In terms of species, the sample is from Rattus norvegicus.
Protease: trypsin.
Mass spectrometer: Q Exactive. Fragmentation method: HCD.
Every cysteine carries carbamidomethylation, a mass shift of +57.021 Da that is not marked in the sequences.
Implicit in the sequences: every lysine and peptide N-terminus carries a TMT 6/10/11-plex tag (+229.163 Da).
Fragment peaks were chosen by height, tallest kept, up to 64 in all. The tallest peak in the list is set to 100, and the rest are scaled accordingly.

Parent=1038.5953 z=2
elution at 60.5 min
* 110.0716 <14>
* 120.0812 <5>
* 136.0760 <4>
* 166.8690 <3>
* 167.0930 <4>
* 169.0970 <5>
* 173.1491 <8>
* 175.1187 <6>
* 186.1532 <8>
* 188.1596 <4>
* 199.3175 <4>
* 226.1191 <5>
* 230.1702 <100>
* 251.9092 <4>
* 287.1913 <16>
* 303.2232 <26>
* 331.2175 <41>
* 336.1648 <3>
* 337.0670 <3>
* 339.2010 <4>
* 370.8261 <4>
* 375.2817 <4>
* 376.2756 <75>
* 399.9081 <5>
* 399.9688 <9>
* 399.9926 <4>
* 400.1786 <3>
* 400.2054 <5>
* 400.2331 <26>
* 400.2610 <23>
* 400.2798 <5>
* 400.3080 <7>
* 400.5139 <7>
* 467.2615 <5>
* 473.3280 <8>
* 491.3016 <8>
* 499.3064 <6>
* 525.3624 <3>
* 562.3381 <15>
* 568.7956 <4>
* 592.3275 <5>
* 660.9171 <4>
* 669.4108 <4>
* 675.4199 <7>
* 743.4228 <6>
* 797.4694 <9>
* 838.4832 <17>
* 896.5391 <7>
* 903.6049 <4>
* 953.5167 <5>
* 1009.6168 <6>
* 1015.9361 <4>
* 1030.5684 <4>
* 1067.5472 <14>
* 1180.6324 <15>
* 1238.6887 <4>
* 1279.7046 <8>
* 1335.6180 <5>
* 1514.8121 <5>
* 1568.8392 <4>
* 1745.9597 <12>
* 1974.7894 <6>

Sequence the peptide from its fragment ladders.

The precursor sits at m/z 1038.5953 with charge 2+, so the neutral mass is 2075.176 Da.

y-ion ladder, read starting at the C-terminus, from H2O plus a proton (19.018):
y1 376.2756: +357.2578 = K(+229.16)
y2 491.3016: +115.0260 = D
y3 562.3381: +71.0365 = A
y4 675.4199: +113.0818 = L/I
y5 838.4832: +163.0633 = Y
y6 953.5167: +115.0335 = D
y7 1067.5472: +114.0305 = N
y8 1180.6324: +113.0852 = L/I
y9 1279.7046: +99.0722 = V
y? 1745.9597: +466.2551 = a gap, left open
Delta mass, final y ion to intact peptide (MH+): 330.22 = T with the terminal +229.16

b series, read from the N-terminus, beginning at a proton (1.007):
b1 331.2175: +330.2102 = T with the terminal +229.16
b3 499.3064: +168.0889 = possibly A + P (order not shown)
b5 669.4108: +170.1044 = possibly A + V, or G + L/I (order not shown)
b6 797.4694: +128.0586 = Q
b7 896.5391: +99.0697 = V
b8 1009.6168: +113.0777 = L/I
b10 1238.6887: +229.0719 = possibly D + N (order not shown)

Partial sequence: T[168.0889 Da][170.1044 Da]QVLNDYLADK. Each L may be isoleucine.

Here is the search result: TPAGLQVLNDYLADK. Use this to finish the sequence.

168.0889: PA, 168.090 by calculation
170.1044: GL, 170.106 by calculation
Whole peptide: calculated 2075.167 Da, measured 2075.176.

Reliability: secure
Explained peaks: 230.17: whole tag; 376.28: y1; 331.22: b1; 303.22: a1; 838.48: y5; 562.34: y3; 1180.63: y8; 1067.55: y7; 1745.96: y14; 797.47: b6; 491.30: y2; 1279.70: y9; 675.42: y4; 896.54: b7; 1009.62: b8; 499.31: b3; 467.26: internal PAGLQ; 226.12: internal PAG; 400.28: a2; 169.10: internal PA; 953.52: y6; 339.20: internal PAGL; 136.08: imm Y; 1238.69: b10; 669.41: b5; 1568.84: b13-NH3